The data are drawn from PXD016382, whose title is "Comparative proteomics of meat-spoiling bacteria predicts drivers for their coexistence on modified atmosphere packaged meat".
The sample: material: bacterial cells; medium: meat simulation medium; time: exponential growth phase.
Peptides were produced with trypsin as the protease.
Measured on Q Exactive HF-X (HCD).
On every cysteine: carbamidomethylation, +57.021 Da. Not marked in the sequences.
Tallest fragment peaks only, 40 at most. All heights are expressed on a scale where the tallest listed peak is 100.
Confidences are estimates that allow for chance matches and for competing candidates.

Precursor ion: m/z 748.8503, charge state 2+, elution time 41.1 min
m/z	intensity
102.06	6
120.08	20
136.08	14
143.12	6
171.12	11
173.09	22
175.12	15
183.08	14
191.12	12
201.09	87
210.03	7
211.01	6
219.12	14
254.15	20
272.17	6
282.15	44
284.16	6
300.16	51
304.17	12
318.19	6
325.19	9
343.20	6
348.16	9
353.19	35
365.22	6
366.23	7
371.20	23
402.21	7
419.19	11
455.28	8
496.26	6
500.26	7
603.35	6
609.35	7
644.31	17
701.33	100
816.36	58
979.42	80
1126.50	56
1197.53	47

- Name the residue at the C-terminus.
  Arginine, i.e. R.

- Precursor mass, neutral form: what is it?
  The neutral mass is 1495.686 Da, from (m/z − 1.00728) × 2.

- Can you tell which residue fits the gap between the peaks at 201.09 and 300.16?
  A gap of 99.07 fits valine (V), residue mass 99.07.

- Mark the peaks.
  175.12 (y1), 304.17 (y2), 644.31 (y5), 701.33 (y6), 816.36 (y7), 979.42 (y8), 1126.50 (y9), 1197.53 (y10), 201.09 (b2), 300.16 (b3), 371.20 (b4), 183.08 (b2-H2O), 282.15 (b3-H2O), 353.19 (b4-H2O), 500.26 (b5-H2O), 102.06 (a1), 173.09 (a2), 343.20 (a4), 143.12 (internal AV-CO), 171.12 (internal AV), 191.12 (internal AF-CO), 219.12 (internal AF), 318.19 (internal VAF), 120.08 (imm(F)), 136.08 (imm(Y))

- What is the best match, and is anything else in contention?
    EAVAFYDGPNEER	almost certain, 99%

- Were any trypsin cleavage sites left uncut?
  No missed cleavages.

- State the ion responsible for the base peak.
  That peak, m/z 701.33, is y6: the last 6 residues (GPNEER), charge 1+.

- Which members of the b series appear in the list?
  b2, b3 and b4.

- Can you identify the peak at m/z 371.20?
  Ion b4 is the peak at m/z 371.20: the first 4 residues (EAVA), charge 1+.